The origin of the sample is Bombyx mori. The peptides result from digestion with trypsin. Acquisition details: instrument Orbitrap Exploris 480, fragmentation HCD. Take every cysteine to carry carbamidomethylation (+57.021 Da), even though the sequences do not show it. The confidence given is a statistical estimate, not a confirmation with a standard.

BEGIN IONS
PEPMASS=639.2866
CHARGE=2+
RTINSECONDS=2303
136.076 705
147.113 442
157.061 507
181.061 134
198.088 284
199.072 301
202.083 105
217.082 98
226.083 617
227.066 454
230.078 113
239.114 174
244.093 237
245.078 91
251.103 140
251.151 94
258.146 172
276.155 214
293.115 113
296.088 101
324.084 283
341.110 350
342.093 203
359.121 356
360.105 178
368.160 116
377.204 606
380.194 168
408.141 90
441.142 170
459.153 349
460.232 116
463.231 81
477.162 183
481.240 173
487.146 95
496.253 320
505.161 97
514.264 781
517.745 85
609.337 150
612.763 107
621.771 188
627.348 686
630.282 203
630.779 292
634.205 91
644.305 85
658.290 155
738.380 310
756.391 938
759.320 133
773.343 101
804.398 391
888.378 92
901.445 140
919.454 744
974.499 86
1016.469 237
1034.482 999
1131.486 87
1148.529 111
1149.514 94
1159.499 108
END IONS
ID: (ac)-SNDYELHTEK (confidence 80%); other (confidence 20%)
Precursor neutral mass: 1276.559 Da
What each peak is: 1034.482 is y8 | 756.391 is y6 | 514.264 is y4 | 919.454 is y7 | 136.076 is imm. Y | 627.348 is y5 | 226.083 is b2-H2O | 377.204 is y3 | 227.066 is b2-NH3 | 147.113 is y1 | 359.121 is b3 | 341.110 is b3-H2O | 496.253 is y4-H2O | 738.380 is y6-H2O | 630.779 is parent-NH3++ | 1016.469 is y8-H2O | 244.093 is b2 | 276.155 is y2 | 630.282 is parent-H2O++ | 342.093 is b3-NH3 | 239.114 is int. HT | 481.240 is int. ELHT | 258.146 is y2-H2O | 380.194 is int. ELH | 609.337 is y5-H2O | 901.445 is y7-H2O | 460.232 is y7++ | 368.160 is int. HTE | 230.078 is int. ND | 293.115 is int. YE | 1148.529 is y9 | 202.083 is int. ND-CO | 505.161 is b4-NH3 | 251.151 is int. LH | 634.205 is b5-NH3 | 408.141 is int. DYE | 517.745 is y8++